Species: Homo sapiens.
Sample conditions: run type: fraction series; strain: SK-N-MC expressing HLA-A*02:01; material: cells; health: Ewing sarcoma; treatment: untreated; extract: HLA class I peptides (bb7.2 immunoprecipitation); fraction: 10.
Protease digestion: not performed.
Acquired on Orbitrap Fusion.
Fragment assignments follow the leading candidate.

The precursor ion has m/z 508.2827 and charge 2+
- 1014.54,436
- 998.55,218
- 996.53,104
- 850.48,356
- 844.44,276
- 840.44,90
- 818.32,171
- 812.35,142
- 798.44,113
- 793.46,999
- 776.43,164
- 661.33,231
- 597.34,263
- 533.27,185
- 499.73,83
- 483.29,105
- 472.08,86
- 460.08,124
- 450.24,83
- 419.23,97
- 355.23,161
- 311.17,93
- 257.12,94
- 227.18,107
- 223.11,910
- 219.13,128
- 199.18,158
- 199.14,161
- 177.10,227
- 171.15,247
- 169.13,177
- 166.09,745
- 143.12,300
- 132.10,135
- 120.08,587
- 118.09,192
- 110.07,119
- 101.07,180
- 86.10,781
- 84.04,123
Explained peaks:
m/z 166.09: y1 +F
m/z 223.11: y2 +G
m/z 419.23: y4 +PV
m/z 533.27: y6 +GG
m/z 661.33: y7 +Q
m/z 227.18: b2 +IL
m/z 355.23: b3 +Q
m/z 483.29: b4 +Q
m/z 597.34: b6 +GG
m/z 793.46: b8 +PV
m/z 850.48: b9 +G
m/z 776.43: b8-NH3
m/z 199.18: a2
m/z 257.12: int QQ
m/z 311.17: int GGPV
m/z 84.04: Q-NH3 immonium
m/z 86.10: L/I immonium
m/z 101.07: Q immonium
m/z 120.08: F immonium
Peptide call: ILQQGGPVGF
Posterior probability: 99%
Mods: none
Theoretical neutral mass: 1014.5498 Da
Precursor mass error: +1.0 ppm
Backbone bonds with an ion: 6 of 9
From protein: E3 ubiquitin-protein ligase MARCHF6 (MARCHF6, O60337)
Organism: Homo sapiens